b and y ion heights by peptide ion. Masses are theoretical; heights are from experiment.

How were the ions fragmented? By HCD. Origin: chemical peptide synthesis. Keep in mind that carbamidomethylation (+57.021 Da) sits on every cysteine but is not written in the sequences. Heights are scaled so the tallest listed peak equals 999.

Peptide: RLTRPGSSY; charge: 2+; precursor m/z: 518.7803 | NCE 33
182.081	779	y1
264.174	210	b4++
269.113	849	y2
270.192	90	b2
312.701	30	b5++
341.211	100	b6++
356.145	70	y3
371.240	200	b3
384.727	300	b7++
428.243	639	b8++
527.341	420	b4
666.321	100	y6
767.368	709	y7
880.452	999	y8

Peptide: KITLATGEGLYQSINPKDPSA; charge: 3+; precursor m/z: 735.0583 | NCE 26
177.087	70	y2
242.186	40	b2
274.140	340	y3
307.661	90	y6++
343.234	40	b3
364.682	60	y7++
389.167	160	y4
407.737	10	b8++
421.224	20	y8++
436.248	60	b9++
456.318	90	b4
492.790	60	b10++
517.262	110	y5
527.355	120	b5
528.770	40	y10++
574.322	70	b11++
610.301	40	y11++
614.314	999	y6
628.403	80	b6
638.351	80	b12++
681.867	220	b13++
728.357	639	y7
738.409	20	b14++
795.430	40	b15++
814.467	90	b8
841.441	150	y8
871.488	220	b9
928.473	270	y9
965.518	380	b18++
984.572	529	b10
1014.044	20	b19++
1056.532	90	y10
1057.560	80	b20++
1147.636	210	b11
1219.595	40	y11
1275.694	50	b12
1362.726	40	b13

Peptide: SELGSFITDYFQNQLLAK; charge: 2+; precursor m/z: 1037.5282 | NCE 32
147.113	170	y1
217.082	639	b2
218.150	300	y2
330.166	250	b3
331.234	240	y3
387.187	270	b4
444.318	150	y4
474.219	170	b5
621.288	240	b6
686.420	270	y6
734.372	120	b7
814.478	300	y7
961.547	340	y8
1124.610	460	y9
1239.637	290	y10
1340.684	999	y11
1453.769	320	y12
1600.837	160	y13

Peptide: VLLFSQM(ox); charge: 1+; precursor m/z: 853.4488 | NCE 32
166.053	599	y1
213.160	999	b2
294.112	440	y2
326.244	709	b3
381.144	699	y3
473.312	90	b4
528.212	300	y4
560.344	40	b5
641.296	130	y5
688.403	30	b6
754.380	20	y6

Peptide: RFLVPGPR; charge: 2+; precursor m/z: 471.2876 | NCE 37
175.119	461	y1
213.627	22	y4++
272.172	88	y2
304.177	66	b2
329.193	66	y3
417.261	351	b3
426.246	889	y4
516.329	999	b4
525.314	274	y5
613.382	33	b5
638.398	527	y6
670.404	637	b6
767.456	77	b7
785.467	724	y7

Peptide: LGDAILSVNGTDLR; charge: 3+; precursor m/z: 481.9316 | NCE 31
171.113	150	b2
175.119	310	y1
286.140	250	b3
288.203	999	y2
357.177	509	b4
403.230	120	y3
470.261	320	b5
504.278	40	y4
561.299	170	y5
583.345	100	b6
670.377	70	b7
675.342	490	y6
774.410	50	y7
861.442	110	y8
974.527	40	y9

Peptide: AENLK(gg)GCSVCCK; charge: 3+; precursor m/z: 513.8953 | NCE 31
147.113	110	y1
201.087	659	b2
283.625	30	y4++
307.143	270	y2
315.130	360	b3
327.141	10	y5++
335.680	30	b5++
364.190	10	b6++
407.156	70	y6++
428.214	130	b4
435.667	20	y7++
467.174	759	y3
556.736	659	y8++
566.242	290	y4
613.278	370	y9++
653.275	709	y5
670.299	280	y10++
727.373	30	b6
734.821	50	y11++
813.305	190	y6
870.327	999	y7
974.436	20	b8
1112.465	150	y8

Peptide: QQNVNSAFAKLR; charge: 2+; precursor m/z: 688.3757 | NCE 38
175.119	859	y1
257.124	140	b2
288.203	140	y2
371.167	80	b3
416.298	110	y3
453.761	40	y8++
487.335	150	y4
624.346	40	y11++
634.404	220	y5
705.441	220	y6
792.473	390	y7
906.516	999	y8
1005.584	220	y9
1119.627	679	y10

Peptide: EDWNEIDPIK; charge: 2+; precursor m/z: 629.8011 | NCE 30
147.113	270	y1
245.077	140	b2
260.197	60	y2
357.250	999	y3
431.156	50	b3
472.277	519	y4
507.766	70	y8++
545.199	40	b4
585.361	440	y5
674.242	70	b5
714.403	460	y6
828.446	689	y7
1014.525	270	y8
1129.552	60	y9

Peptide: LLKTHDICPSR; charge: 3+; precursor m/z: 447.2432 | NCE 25
175.119	31	y1
180.106	16	y3++
227.175	109	b2
260.121	31	y4++
297.192	16	b5++
316.663	31	y5++
354.706	187	b6++
359.204	297	y3
411.248	62	b7++
442.706	125	y7++
491.263	78	b8++
493.230	203	y8++
519.234	281	y4
557.277	999	y9++
593.377	16	b5
613.819	515	y10++
632.318	125	y5
708.404	78	b6
747.345	78	y6
884.404	47	y7
985.452	31	y8

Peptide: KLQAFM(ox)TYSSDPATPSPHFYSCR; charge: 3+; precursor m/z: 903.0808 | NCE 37
175.119	170	y1
242.186	70	b2
335.150	70	y2
370.245	70	b3
422.182	90	y3
435.190	230	y6++
483.716	310	y7++
575.759	130	y9++
585.245	300	y4
588.350	120	b5
626.282	110	y10++
710.327	90	y12++
732.313	430	y5
735.386	90	b6
836.433	90	b7
869.372	130	y6
966.425	539	y7
999.497	60	b8
1053.457	170	y8
1150.510	999	y9
1251.557	150	y10
1288.588	210	b11
1419.647	200	y12